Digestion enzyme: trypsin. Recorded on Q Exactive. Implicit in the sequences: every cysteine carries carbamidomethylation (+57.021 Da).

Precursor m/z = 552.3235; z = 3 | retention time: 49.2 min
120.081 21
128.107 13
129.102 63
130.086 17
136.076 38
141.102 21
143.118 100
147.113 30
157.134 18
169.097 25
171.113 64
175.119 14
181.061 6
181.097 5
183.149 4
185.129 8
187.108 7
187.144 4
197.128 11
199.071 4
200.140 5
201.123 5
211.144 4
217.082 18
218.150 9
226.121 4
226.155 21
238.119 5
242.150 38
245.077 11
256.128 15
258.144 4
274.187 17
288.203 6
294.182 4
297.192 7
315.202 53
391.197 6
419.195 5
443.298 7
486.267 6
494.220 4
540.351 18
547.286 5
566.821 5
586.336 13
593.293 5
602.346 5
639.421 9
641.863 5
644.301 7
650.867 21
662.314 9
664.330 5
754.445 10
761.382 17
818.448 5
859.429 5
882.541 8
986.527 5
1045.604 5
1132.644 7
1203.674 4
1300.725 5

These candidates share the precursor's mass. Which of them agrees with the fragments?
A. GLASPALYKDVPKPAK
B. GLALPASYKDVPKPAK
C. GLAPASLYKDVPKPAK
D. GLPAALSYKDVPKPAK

B. Matched b and y ions stand at 11 for A, 17 for B, 11 for C and 12 for D.

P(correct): 99%
Assignments: 147.11 -> y1; 218.15 -> y2; 315.20 -> y3; 443.30 -> y4; 540.35 -> y5; 639.42 -> y6; 754.45 -> y7; 882.54 -> y8; 1045.60 -> y9; 1132.64 -> y10; 566.82 -> y10²⁺; 1203.67 -> y11; 602.35 -> y11²⁺; 1300.73 -> y12; 650.87 -> y12²⁺; 171.11 -> b2; 242.15 -> b3; 129.10 -> y1-H2O; 130.09 -> y1-NH3; 200.14 -> y2-H2O; 201.12 -> y2-NH3; 297.19 -> y3-H2O; 641.86 -> y12-H2O²⁺; 143.12 -> a2; 141.10 -> int. PA-CO; 157.13 -> int. LA-CO; 169.10 -> int. PA; 183.15 -> int. LP-CO; 185.13 -> int. LA; 197.13 -> int. VP; 211.14 -> int. LP; 226.16 -> int. PK; 238.12 -> int. PAS-H2O; 256.13 -> int. PAS; 419.20 -> int. PASY; 547.29 -> int. PASYK; 662.31 -> int. PASYKD; 136.08 -> imm(Y)